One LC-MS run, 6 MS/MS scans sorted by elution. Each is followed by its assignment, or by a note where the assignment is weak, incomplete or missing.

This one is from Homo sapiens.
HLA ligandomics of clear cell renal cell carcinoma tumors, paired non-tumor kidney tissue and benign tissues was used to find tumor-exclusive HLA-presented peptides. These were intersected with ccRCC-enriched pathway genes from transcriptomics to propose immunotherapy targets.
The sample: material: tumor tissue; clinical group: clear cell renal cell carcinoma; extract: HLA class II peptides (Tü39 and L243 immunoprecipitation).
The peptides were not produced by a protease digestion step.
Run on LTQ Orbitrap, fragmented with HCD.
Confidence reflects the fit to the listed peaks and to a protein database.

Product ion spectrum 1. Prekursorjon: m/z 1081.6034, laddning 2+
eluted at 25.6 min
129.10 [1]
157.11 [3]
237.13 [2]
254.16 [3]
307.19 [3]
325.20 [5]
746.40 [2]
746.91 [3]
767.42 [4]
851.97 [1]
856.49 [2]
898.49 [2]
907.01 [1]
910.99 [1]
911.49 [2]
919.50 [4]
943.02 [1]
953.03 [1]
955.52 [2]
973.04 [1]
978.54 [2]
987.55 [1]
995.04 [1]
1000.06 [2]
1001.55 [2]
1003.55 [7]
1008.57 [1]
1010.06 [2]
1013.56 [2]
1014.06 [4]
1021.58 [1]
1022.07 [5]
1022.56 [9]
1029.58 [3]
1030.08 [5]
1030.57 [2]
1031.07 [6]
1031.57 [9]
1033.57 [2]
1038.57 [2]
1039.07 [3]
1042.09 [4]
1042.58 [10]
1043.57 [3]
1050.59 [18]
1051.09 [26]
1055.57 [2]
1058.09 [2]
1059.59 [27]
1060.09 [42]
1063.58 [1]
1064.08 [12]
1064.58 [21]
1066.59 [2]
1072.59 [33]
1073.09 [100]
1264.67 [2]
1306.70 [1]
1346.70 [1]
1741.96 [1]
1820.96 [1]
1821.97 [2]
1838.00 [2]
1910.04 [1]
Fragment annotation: y9 856.49, y19 1838.00, y19++ 919.50, y21++ 1003.55, b2 254.16, b3 325.20, b13 1306.70, b15++ 767.42, b21++ 1022.07, y19-NH3 1820.96, y19-NH3++ 910.99, y21-NH3++ 995.04, b2-NH3 237.13, b3-H2O 307.19, b18-NH3++ 907.01, b21-NH3++ 1013.56, parent-H2O++ 1072.59, parent-NH3++ 1073.09, y19-NH3++ M+1 911.49, b21-NH3++ M+1 1014.06, b21++ M+1 1022.56, y19-NH3 M+1 1821.97
Rank 1: RPAPPPISGGGYRARPAKAAAT (90%)

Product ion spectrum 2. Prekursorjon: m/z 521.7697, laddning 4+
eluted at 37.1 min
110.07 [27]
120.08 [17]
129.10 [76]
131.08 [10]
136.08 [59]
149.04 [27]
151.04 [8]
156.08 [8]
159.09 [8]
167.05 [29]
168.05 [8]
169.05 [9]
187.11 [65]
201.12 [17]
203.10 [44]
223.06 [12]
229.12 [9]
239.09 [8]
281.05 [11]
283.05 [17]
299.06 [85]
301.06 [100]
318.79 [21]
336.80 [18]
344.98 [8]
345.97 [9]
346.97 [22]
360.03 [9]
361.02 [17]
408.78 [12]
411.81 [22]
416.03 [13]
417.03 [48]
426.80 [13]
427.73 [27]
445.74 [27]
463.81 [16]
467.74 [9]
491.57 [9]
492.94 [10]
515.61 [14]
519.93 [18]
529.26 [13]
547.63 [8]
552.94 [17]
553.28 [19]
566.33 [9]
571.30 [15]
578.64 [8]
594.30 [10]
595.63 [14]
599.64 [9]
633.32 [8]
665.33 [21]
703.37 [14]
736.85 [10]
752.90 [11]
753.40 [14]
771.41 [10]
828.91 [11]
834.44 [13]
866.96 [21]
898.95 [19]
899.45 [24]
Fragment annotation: y2 187.11, b2 229.12, b13++ 752.90, b14++ 834.44, b15++ 898.95, b15+++ 599.64, b16+++ 633.32, a2 201.12, imm F 120.08, imm Y 136.08, b13++ M+1 753.40, b15++ M+1 899.45
Rank 1: VENRFIGM(ox)KSRGIYETPA (90%)

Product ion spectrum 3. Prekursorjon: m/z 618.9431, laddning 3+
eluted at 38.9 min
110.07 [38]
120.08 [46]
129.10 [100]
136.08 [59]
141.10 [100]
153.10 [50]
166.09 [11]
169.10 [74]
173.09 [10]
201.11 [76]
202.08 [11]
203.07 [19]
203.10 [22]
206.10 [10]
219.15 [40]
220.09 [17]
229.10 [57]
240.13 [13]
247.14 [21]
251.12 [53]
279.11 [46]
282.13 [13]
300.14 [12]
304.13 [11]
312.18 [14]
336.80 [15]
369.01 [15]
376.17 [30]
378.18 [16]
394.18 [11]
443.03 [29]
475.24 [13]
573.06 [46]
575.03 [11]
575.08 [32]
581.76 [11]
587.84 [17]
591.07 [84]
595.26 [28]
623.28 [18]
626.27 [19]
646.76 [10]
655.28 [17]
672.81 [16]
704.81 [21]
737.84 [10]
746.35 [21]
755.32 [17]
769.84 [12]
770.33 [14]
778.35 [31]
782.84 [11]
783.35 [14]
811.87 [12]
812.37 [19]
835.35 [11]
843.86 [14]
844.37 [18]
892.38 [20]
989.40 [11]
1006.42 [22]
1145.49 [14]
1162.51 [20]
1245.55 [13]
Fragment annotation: y2 220.09, y5 626.27, y6 755.32, y7 892.38, y8 1006.42, y10 1162.51, y10++ 581.76, y11++ 655.28, y12++ 704.81, y13++ 778.35, y14++ 843.86, y15+++ 595.26, b2 169.10, b3 300.14, y2-H2O 202.08, y2-NH3 203.07, y8-NH3 989.40, y10-NH3 1145.49, y11-CH4SO 1245.55, y11-CH4SO++ 623.28, y11-NH3++ 646.76, y12-CH4SO++ 672.81, y13-CH4SO++ 746.35, y14-CH4SO++ 811.87, y14-NH3++ 835.35, b3-H2O 282.13, a2 141.10, int VM(ox)G 304.13, int PMF 376.17, int MFV 378.18, int FVM(ox) 394.18, int PMFV 475.24, imm H 110.07, imm F 120.08, imm Y 136.08, y14-CH4SO++ M+1 812.37, y14++ M+1 844.37
Rank 1: APMFVM(ox)GVNHEKYDNS (99%)

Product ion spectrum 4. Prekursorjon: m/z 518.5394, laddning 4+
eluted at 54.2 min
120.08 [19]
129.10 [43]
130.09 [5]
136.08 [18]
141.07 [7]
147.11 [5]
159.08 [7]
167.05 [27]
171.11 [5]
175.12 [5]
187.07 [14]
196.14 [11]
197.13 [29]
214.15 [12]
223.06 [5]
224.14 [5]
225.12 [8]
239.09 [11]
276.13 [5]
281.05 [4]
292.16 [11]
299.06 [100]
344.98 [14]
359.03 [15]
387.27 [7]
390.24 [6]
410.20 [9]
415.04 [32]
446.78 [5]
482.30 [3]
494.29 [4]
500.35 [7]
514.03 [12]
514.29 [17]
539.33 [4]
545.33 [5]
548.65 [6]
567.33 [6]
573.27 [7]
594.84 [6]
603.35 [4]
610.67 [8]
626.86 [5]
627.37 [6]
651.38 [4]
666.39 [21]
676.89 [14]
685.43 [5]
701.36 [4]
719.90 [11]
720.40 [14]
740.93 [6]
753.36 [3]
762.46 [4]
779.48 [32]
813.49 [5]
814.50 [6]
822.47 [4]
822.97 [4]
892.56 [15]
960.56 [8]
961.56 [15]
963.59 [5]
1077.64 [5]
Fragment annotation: y1 147.11, y4 567.33, y5 666.39, y6 779.48, y6++ 390.24, y7 892.56, y7++ 446.78, y8 963.59, y8++ 482.30, y9 1077.64, y9++ 539.33, y10++ 603.35, y11++ 676.89, y12++ 740.93, y12+++ 494.29, y13++ 822.47, y13+++ 548.65, y15+++ 610.67, y1-H2O 129.10, y1-NH3 130.09, y6-NH3 762.46, y10-NH3++ 594.84, b2-H2O 224.14, b2-NH3 225.12, b4-H2O 410.20, b5-H2O 573.27, b6-H2O 701.36, a2 214.15, parent-H2O++++ 514.03, parent-NH3++++ 514.29, imm F 120.08, imm Y 136.08, y13++ M+1 822.97
Rank 1: QLGEYKFQNALLVRYTK (99%)

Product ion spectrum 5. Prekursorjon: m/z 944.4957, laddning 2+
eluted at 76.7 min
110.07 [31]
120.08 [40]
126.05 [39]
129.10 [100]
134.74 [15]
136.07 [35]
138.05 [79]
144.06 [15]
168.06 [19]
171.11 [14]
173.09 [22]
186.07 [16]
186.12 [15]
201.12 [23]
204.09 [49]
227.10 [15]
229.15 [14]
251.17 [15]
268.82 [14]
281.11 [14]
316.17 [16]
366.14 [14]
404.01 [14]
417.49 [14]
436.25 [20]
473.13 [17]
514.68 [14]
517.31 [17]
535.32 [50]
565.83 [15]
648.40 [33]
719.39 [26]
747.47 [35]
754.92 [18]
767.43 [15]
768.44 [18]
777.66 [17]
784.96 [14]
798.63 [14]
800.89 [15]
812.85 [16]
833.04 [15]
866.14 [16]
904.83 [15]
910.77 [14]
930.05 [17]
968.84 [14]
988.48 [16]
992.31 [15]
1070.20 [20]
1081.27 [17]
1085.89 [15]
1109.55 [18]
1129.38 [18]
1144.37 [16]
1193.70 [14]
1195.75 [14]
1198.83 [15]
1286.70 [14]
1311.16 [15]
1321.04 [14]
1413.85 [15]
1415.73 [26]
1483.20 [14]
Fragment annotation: y2 281.11, b4 436.25, b5 535.32, b6 648.40, b7 747.47, b11 1193.70, b13++ 719.39, b5-H2O 517.31, imm F 120.08
Rank 1: (pyro)-QPVKVLVGKNFEDVAFD (80%)

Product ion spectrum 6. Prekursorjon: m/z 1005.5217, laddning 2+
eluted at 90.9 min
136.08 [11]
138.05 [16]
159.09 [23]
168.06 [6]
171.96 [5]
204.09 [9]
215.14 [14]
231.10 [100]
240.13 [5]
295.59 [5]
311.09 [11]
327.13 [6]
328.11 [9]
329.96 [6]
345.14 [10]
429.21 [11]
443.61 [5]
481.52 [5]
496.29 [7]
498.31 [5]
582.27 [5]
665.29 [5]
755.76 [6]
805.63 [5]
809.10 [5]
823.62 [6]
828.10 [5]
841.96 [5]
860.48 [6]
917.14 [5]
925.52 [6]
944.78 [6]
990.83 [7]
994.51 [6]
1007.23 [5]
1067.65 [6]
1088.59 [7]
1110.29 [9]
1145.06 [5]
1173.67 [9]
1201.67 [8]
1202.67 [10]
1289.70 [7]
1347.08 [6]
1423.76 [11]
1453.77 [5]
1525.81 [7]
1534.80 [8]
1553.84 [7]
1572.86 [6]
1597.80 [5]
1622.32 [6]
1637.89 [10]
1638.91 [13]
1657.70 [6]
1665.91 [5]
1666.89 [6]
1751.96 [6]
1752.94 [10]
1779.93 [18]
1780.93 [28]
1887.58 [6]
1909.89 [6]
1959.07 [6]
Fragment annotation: y2 231.10, y3 345.14, b3 429.21, b7 925.52, b8 1088.59, b9 1201.67, b13 1665.91, b14 1779.93, y3-H2O 327.13, y3-NH3 328.11, b12-H2O 1534.80, a2 215.14, a9 1173.67, a13 1637.89, imm Y 136.08, imm W 159.09, b9 M+1 1202.67, b14 M+1 1780.93
Rank 1: ELWILNRYLSYTLNPD (90%)